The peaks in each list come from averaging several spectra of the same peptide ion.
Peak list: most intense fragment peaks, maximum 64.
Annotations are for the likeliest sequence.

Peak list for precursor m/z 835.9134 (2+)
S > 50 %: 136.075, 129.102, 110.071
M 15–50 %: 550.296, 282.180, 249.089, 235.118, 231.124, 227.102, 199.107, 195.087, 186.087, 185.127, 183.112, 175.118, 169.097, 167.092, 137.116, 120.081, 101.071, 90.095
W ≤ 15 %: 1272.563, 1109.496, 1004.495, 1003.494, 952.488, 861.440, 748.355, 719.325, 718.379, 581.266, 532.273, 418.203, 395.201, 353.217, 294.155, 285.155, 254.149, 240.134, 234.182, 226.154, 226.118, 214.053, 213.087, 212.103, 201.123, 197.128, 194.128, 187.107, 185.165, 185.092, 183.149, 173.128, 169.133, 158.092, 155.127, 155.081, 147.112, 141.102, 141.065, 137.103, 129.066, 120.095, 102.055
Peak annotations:
136.075 imm(Y)
185.127 y1
550.296 y5
101.071 imm(Q)
282.180 b3-H2O
169.097 b2-H2O
102.055 imm(E)
187.107 b2
1272.563 y11
1109.496 y10
Assignment: VSLVYGQMNEPPGNR(+10.01), probability 0.90
Modifications: a heavy SILAC label on R15 | Formula: C65[13C]6H113N17[15N]4O23S | Share of listed intensity explained: 20% | Bond coverage: 5 of 14 | Protein: ATP synthase subunit beta (atpD, P0ABB4) | Species: Escherichia coli | Residues the ladder does not order: V1-S2, L3-V4, G6-E10, P11-N14

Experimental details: The material is from Escherichia coli. Fragmented by HCD.